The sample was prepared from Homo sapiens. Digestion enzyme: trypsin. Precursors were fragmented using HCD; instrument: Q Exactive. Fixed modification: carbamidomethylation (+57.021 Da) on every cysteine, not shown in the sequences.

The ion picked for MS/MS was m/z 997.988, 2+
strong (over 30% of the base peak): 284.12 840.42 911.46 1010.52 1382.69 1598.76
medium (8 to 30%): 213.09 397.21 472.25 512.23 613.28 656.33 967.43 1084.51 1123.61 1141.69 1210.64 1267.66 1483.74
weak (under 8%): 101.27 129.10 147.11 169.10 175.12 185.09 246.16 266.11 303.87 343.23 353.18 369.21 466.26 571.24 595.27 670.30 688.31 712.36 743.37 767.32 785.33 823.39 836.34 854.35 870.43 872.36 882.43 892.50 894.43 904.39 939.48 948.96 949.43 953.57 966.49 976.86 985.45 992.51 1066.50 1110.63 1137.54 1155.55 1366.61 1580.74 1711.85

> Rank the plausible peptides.
DPALDTN[Deamidated]GSLVAPSPSPEAR [confident, 99%]

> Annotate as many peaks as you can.
internal PA	169.10
y1	175.12
a2	185.09
b2	213.09
y2	246.16
b3-H2O	266.11
b3	284.12
internal APSP	353.18
a4	369.21
b4	397.21
y4	472.25
b5	512.23
b6-H2O	595.27
b6	613.28
y6	656.33
y7	743.37
b8-H2O	767.32
b8	785.33
y8-NH3	823.39
y8	840.42
b9-H2O	854.35
b9	872.36
y9-NH3	894.43
y9	911.46
b10-H2O	967.43
b10	985.45
y10-H2O	992.51
y10	1010.52
b11-H2O	1066.50
b11	1084.51
y11	1123.61
b12-H2O	1137.54
b12	1155.55
y12	1210.64
y13	1267.66
y14	1382.69
y15	1483.74
y16-H2O	1580.74
y16	1598.76
y17	1711.85